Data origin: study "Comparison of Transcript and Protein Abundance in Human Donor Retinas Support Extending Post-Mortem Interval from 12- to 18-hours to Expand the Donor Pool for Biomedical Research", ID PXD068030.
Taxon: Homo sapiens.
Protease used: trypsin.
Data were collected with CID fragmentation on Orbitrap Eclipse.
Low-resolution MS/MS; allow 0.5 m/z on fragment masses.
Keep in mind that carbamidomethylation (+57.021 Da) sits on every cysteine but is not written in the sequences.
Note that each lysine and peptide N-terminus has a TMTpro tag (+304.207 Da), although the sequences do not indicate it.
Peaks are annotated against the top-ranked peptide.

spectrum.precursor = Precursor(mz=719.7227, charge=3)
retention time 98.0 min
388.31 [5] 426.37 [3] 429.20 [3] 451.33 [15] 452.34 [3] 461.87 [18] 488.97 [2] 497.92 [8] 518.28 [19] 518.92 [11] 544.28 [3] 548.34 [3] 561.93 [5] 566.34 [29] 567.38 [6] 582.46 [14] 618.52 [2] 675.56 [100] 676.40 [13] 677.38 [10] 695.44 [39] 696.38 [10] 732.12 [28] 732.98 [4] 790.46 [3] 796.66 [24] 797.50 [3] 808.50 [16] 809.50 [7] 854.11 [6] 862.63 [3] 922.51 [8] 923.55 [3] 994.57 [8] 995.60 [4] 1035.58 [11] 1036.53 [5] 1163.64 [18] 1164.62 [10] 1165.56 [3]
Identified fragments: 675.56 (b9++), 695.44 (y3), 566.34 (y2), 732.12 (b10++), 796.66 (b11++), 518.28 (b7++), 461.87 (b6++), 1163.64 (b8), 808.50 (y4), 451.33 (y1), 582.46 (b8++), 1035.58 (b7), 696.38 (y3 isotope), 1164.62 (b8 isotope), 994.57 (y5), 497.92 (y5++), 922.51 (b6), 809.50 (y4 isotope), 854.11 (b12++), 567.38 (y2 isotope), 561.93 (y6++), 1036.53 (b7 isotope), 995.60 (y5 isotope), 790.46 (y4-H2O), 548.34 (y2-H2O), 452.34 (y1 isotope), 923.55 (b6 isotope), 618.52 (y7++)
Match: TAMDQALQWLEDK [near certain, 99%]
Modifications: only the fixed ones | Elemental formula: C83[13C]14H155N19[15N]4O29S